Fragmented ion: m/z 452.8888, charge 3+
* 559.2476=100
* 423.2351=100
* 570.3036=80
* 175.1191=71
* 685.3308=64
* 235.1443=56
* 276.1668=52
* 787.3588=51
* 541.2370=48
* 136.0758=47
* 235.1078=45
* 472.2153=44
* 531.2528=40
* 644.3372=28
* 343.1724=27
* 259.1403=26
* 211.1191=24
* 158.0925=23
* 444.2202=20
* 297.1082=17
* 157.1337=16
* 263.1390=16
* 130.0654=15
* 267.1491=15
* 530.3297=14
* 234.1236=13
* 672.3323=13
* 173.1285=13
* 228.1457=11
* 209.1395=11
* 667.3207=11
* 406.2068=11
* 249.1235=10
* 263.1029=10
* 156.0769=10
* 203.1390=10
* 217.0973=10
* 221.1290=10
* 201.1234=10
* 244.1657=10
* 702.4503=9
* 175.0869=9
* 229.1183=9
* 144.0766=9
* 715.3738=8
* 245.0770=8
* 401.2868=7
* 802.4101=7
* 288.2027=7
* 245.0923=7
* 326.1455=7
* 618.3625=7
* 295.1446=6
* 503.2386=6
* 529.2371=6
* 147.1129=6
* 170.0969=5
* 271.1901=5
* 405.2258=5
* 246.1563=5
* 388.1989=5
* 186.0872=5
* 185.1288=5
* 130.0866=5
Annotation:
175.1191 → y1 +R
276.1668 → y2 +T
423.2351 → y3 +F
570.3036 → y4 +F
685.3308 → y5 +D
228.1457 → b2 +AR
343.1724 → b3 +D
472.2153 → b4 +E
559.2476 → b5 +S
672.3323 → b6 +L
787.3588 → b7 +D
158.0925 → y1-NH3
259.1403 → y2-NH3
405.2258 → y3-H2O
406.2068 → y3-NH3
667.3207 → y5-H2O
211.1191 → b2-NH3
326.1455 → b3-NH3
541.2370 → b5-H2O
444.2202 → a4
531.2528 → a5
644.3372 → a6
173.1285 → internal-SL-CO
201.1234 → internal-SL
221.1290 → internal-FT-CO
229.1183 → internal-LD
235.1078 → internal-DF-CO
245.0770 → internal-DE
249.1235 → internal-FT
263.1029 → internal-DF
267.1491 → internal-FF-CO
295.1446 → internal-FF
Peptide: ARDESLDFFTR (confidence 0.99)
Formula: C59H89N17O20
Theoretical neutral mass: 1355.6470 Da
Precursor mass error: -1.8 ppm
Intensity explained: 73%
Cleavages seen: 9 of 10
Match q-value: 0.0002
Precursor neutral mass: 1355.645 Da
Order taken from the database: A1-R2

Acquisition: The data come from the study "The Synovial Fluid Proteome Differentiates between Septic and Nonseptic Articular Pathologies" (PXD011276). Taxon: Equus caballus. The sample: material: synovial fluid; health: osteoarthritis; extract: ProteoMiner low-abundance protein enrichment, on-bead tryptic digest. Proteolysis was carried out with trypsin. Mass spectrometer: Q Exactive.